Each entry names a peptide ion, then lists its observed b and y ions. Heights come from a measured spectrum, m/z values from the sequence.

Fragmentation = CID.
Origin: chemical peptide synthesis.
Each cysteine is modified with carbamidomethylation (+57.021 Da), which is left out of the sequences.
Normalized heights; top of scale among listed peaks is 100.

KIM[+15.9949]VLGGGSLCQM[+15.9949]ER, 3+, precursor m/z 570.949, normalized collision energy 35
175.119 ... 3.4 <y1>
195.114 ... 0.7 <b3++>
226.102 ... 2.6 <y3++>
242.186 ... 2.4 <b2>
290.131 ... 5.2 <y4++>
301.191 ... 1.9 <b5++>
304.162 ... 8.6 <y2>
329.701 ... 2.5 <b6++>
358.212 ... 2.6 <b7++>
370.147 ... 28.1 <y5++>
386.723 ... 1.9 <b8++>
389.222 ... 5.0 <b3>
426.689 ... 24.7 <y6++>
430.239 ... 11.1 <b9++>
451.197 ... 20.5 <y3>
470.205 ... 11.3 <y7++>
486.781 ... 18.1 <b10++>
488.290 ... 9.6 <b4>
498.716 ... 11.7 <y8++>
527.226 ... 11.0 <y9++>
555.737 ... 30.3 <y10++>
579.255 ... 30.7 <y4>
601.374 ... 12.6 <b5>
630.826 ... 11.7 <b12++>
658.396 ... 4.2 <b6>
661.813 ... 12.0 <y12++>
704.343 ... 15.7 <b13++>
715.417 ... 3.8 <b7>
735.331 ... 3.7 <y13++>
739.286 ... 100.0 <y5>
768.865 ... 17.4 <b14++>
772.439 ... 11.1 <b8>
852.370 ... 8.0 <y6>
859.471 ... 27.3 <b9>
939.402 ... 1.7 <y7>
972.555 ... 14.4 <b10>
996.424 ... 0.4 <y8>
1053.445 ... 0.3 <y9>
1110.467 ... 0.4 <y10>
1132.585 ... 1.7 <b11>
1322.619 ... 0.1 <y12>

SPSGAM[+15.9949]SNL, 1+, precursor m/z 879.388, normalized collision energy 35
246.145 ... 0.2 <y2>
272.124 ... 1.0 <b3>
329.146 ... 1.7 <b4>
333.177 ... 3.6 <y3>
400.183 ... 26.2 <b5>
480.212 ... 36.3 <y4>
547.218 ... 65.3 <b6>
551.249 ... 11.6 <y5>
608.271 ... 27.5 <y6>
634.250 ... 35.5 <b7>
695.303 ... 77.7 <y7>
748.293 ... 100.0 <b8>
792.356 ... 29.2 <y8>

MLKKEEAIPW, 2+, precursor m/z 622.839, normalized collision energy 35
205.097 ... 9.1 <y1>
245.132 ... 1.2 <b2>
302.150 ... 69.9 <y2>
373.227 ... 0.5 <b3>
415.234 ... 2.1 <y3>
472.268 ... 2.2 <b8++>
486.271 ... 0.5 <y4>
500.777 ... 2.7 <y8++>
501.322 ... 3.0 <b4>
520.794 ... 14.8 <b9++>
557.319 ... 1.4 <y9++>
615.314 ... 0.7 <y5>
630.364 ... 0.6 <b5>
744.356 ... 0.2 <y6>
759.407 ... 2.6 <b6>
830.444 ... 3.5 <b7>
872.451 ... 2.3 <y7>
943.528 ... 100.0 <b8>
1000.546 ... 2.0 <y8>
1040.581 ... 8.8 <b9>
1113.630 ... 0.3 <y9>

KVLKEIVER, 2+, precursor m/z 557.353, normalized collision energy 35
175.119 ... 12.2 <y1>
228.171 ... 6.2 <b2>
235.178 ... 0.3 <b4++>
299.700 ... 0.7 <b5++>
304.162 ... 4.8 <y2>
323.182 ... 10.3 <y5++>
341.255 ... 14.5 <b3>
356.242 ... 0.7 <b6++>
387.229 ... 15.8 <y6++>
403.230 ... 12.6 <y3>
405.776 ... 1.0 <b7++>
443.771 ... 30.8 <y7++>
469.350 ... 17.3 <b4>
470.297 ... 22.2 <b8++>
493.306 ... 65.1 <y8++>
516.314 ... 46.0 <y4>
598.392 ... 4.3 <b5>
645.357 ... 73.4 <y5>
711.476 ... 5.3 <b6>
773.452 ... 55.1 <y6>
810.545 ... 4.5 <b7>
886.536 ... 100.0 <y7>
939.587 ... 19.9 <b8>
985.604 ... 31.1 <y8>

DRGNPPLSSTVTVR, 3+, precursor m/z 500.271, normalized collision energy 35
165.082 ... 0.2 <b3++>
175.119 ... 3.3 <y1>
222.104 ... 0.6 <b4++>
237.655 ... 0.7 <y4++>
270.630 ... 5.4 <b5++>
272.135 ... 2.8 <b2>
274.187 ... 10.0 <y2>
288.179 ... 3.5 <y5++>
319.156 ... 25.4 <b6++>
329.157 ... 1.4 <b3>
331.695 ... 6.5 <y6++>
375.211 ... 100.0 <y7++>
375.235 ... 100.0 <y3>
375.698 ... 100.0 <b7++>
419.214 ... 47.5 <b8++>
431.753 ... 2.7 <y8++>
443.200 ... 34.4 <b4>
462.730 ... 21.4 <b9++>
474.303 ... 64.8 <y4>
480.280 ... 7.5 <y9++>
513.254 ... 28.3 <b10++>
528.806 ... 32.9 <y10++>
540.253 ... 6.1 <b5>
562.788 ... 33.0 <b11++>
575.351 ... 26.6 <y5>
585.828 ... 3.9 <y11++>
613.312 ... 20.0 <b12++>
614.338 ... 4.5 <y12++>
637.305 ... 3.4 <b6>
662.383 ... 27.3 <y6>
692.389 ... 3.4 <y13++>
749.415 ... 32.1 <y7>
750.389 ... 23.3 <b7>
837.421 ... 7.7 <b8>
862.499 ... 5.4 <y8>
924.453 ... 2.9 <b9>
959.552 ... 2.0 <y9>
1025.501 ... 0.3 <b10>

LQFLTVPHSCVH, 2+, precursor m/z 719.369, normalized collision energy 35
242.150 ... 6.9 <b2>
255.145 ... 0.5 <y2>
389.218 ... 11.7 <b3>
415.176 ... 3.3 <y3>
418.198 ... 0.6 <y7++>
468.721 ... 1.2 <y8++>
468.769 ... 1.2 <b8++>
502.208 ... 11.6 <y4>
502.302 ... 11.6 <b4>
512.285 ... 0.7 <b9++>
525.263 ... 3.0 <y9++>
592.300 ... 2.0 <b10++>
598.798 ... 27.9 <y10++>
603.350 ... 6.1 <b5>
639.267 ... 10.7 <y5>
662.827 ... 6.3 <y11++>
702.419 ... 37.6 <b6>
736.320 ... 100.0 <y6>
799.471 ... 3.4 <b7>
835.388 ... 19.7 <y7>
936.436 ... 36.2 <y8>
936.530 ... 36.2 <b8>
1023.562 ... 2.9 <b9>
1049.520 ... 12.9 <y9>
1183.593 ... 1.2 <b10>
1196.588 ... 21.0 <y10>
1282.661 ... 9.9 <b11>
1324.647 ... 0.1 <y11>

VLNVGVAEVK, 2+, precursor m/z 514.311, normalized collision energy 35
147.113 ... 0.5 <y1>
213.160 ... 31.2 <b2>
246.181 ... 9.4 <y2>
273.168 ... 0.1 <y5++>
301.679 ... 0.1 <y6++>
327.203 ... 29.5 <b3>
375.224 ... 11.2 <y3>
408.235 ... 9.7 <y8++>
426.271 ... 42.7 <b4>
446.261 ... 19.8 <y4>
464.777 ... 7.2 <y9++>
483.293 ... 8.0 <b5>
545.329 ... 11.8 <y5>
582.361 ... 7.1 <b6>
602.351 ... 100.0 <y6>
653.398 ... 6.4 <b7>
701.419 ... 24.7 <y7>
782.441 ... 6.1 <b8>
815.462 ... 98.8 <y8>
881.509 ... 5.8 <b9>
928.546 ... 4.1 <y9>

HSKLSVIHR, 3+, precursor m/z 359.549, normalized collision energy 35
113.053 ... 1.7 <b2++>
175.119 ... 100.0 <y1>
177.100 ... 1.8 <b3++>
213.135 ... 12.9 <y3++>
225.098 ... 7.2 <b2>
233.642 ... 3.3 <b4++>
277.158 ... 7.8 <b5++>
306.185 ... 13.6 <y5++>
312.178 ... 53.4 <y2>
326.692 ... 17.3 <b6++>
383.235 ... 6.3 <b7++>
425.262 ... 62.3 <y3>
466.277 ... 7.2 <b4>
470.290 ... 36.0 <y8++>
524.330 ... 10.9 <y4>
553.309 ... 2.4 <b5>
611.362 ... 5.2 <y5>
652.378 ... 3.8 <b6>
724.446 ... 2.0 <y6>
765.462 ... 3.2 <b7>

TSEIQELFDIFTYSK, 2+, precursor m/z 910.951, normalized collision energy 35
318.130 ... 5.0 <b3>
397.208 ... 15.1 <y3>
431.214 ... 10.5 <b4>
437.221 ... 2.7 <y7++>
498.256 ... 30.3 <y4>
559.272 ... 7.8 <b5>
567.297 ... 1.1 <y9++>
631.819 ... 2.8 <y10++>
645.324 ... 52.0 <y5>
688.315 ... 13.3 <b6>
695.848 ... 46.9 <y11++>
752.390 ... 9.4 <y12++>
758.408 ... 20.1 <y6>
801.399 ... 29.2 <b7>
816.911 ... 3.8 <y13++>
860.427 ... 5.5 <y14++>
873.435 ... 62.9 <y7>
948.467 ... 16.5 <b8>
1020.504 ... 100.0 <y8>
1063.494 ... 11.5 <b9>
1133.588 ... 49.3 <y9>
1176.578 ... 23.1 <b10>
1262.630 ... 48.0 <y10>
1323.647 ... 20.5 <b11>
1390.689 ... 39.0 <y11>
1424.694 ... 11.7 <b12>
1503.773 ... 11.3 <y12>
1587.758 ... 7.1 <b13>
1632.816 ... 2.4 <y13>
1674.790 ... 2.7 <b14>

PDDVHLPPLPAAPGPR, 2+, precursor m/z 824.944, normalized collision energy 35
272.172 ... 0.1 <y2>
328.114 ... 1.0 <b3>
329.193 ... 0.3 <y3>
389.732 ... 0.1 <y8++>
426.246 ... 1.4 <y4>
427.182 ... 1.6 <b4>
436.219 ... 0.1 <b8++>
438.259 ... 0.2 <y9++>
486.785 ... 2.8 <y10++>
497.283 ... 0.7 <y5>
541.287 ... 0.3 <b10++>
543.327 ... 0.4 <y11++>
564.241 ... 7.6 <b5>
568.320 ... 0.4 <y6>
611.856 ... 2.6 <y12++>
612.325 ... 2.6 <b12++>
661.391 ... 6.3 <y13++>
665.373 ... 5.3 <y7>
677.325 ... 68.4 <b6>
689.362 ... 0.1 <b14++>
718.904 ... 4.2 <y14++>
774.378 ... 1.4 <b7>
776.418 ... 0.4 <y15++>
778.457 ... 0.5 <y8>
871.431 ... 0.2 <b8>
875.510 ... 2.5 <y9>
972.562 ... 100.0 <y10>
984.515 ... 3.7 <b9>
1081.568 ... 0.4 <b10>
1085.647 ... 6.6 <y11>
1152.605 ... 0.6 <b11>
1222.705 ... 1.2 <y12>
1223.642 ... 2.5 <b12>
1320.695 ... 0.1 <b13>
1321.774 ... 0.3 <y13>
1377.716 ... 0.1 <b14>
1474.769 ... 0.2 <b15>